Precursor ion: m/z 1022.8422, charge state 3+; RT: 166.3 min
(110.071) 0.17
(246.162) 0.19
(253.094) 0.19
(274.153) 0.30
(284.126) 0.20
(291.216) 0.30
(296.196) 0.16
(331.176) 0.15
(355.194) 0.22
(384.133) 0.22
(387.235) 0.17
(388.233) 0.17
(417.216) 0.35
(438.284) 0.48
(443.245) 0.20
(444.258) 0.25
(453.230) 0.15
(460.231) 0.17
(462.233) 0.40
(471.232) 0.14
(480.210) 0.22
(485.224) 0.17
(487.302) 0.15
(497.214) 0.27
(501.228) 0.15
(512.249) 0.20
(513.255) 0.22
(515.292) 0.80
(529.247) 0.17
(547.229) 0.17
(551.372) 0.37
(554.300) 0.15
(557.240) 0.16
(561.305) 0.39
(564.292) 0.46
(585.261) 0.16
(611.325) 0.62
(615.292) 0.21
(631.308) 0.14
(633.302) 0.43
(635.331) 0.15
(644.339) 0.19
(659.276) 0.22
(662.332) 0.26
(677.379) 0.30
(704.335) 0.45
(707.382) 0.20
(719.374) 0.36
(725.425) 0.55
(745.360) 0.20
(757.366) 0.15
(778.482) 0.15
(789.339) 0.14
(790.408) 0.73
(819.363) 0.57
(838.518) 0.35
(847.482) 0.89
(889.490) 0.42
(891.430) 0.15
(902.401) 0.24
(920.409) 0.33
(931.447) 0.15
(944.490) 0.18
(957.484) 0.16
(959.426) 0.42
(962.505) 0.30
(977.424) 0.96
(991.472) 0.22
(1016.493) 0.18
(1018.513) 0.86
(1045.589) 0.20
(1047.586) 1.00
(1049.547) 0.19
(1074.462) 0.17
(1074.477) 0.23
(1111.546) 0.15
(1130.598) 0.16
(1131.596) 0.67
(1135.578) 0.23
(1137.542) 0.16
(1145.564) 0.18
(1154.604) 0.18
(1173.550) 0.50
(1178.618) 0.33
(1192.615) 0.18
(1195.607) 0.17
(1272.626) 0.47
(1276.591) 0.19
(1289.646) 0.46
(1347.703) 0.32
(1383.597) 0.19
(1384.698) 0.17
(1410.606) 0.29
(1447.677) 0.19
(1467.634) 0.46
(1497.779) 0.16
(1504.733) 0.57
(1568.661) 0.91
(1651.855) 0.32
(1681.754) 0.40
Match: [+144.1021]-TTDVTGAVELPEGVEMVM[+15.9949]PGDNILFK[+144.1021]
P(correct): 60%
Competing matches: [+144.1021]-TTDVTGAVELPEGVEM[+15.9949]VMPGDNILFK[+144.1021] (confidence 40%)
Observed mass: 3065.505 Da
Peaks accounted for (first sequence):
- 246.162: b1
- 284.126: internal PEG
- 291.216: y1
- 438.284: y2
- 462.233: b3
- 515.292: y8-H2O++
- 551.372: y3
- 561.305: b4
- 644.339: b5-H2O
- 719.374: b6
- 778.482: y5
- 790.408: b7
- 889.490: b8
- 1018.513: b9
- 1047.586: y8
- 1131.596: b10

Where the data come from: In terms of species, the sample is from Acidithiobacillus ferrooxidans ATCC 53993. Recorded for this sample: strain: ATCC 53993; material: cells; itraq mix: control (114), adapted to 100 mM CdSO4 (115), 60 min shock in 75 mM CdSO4 (116). Protein cleavage by trypsin. Note that the instrument was TripleTOF 5600.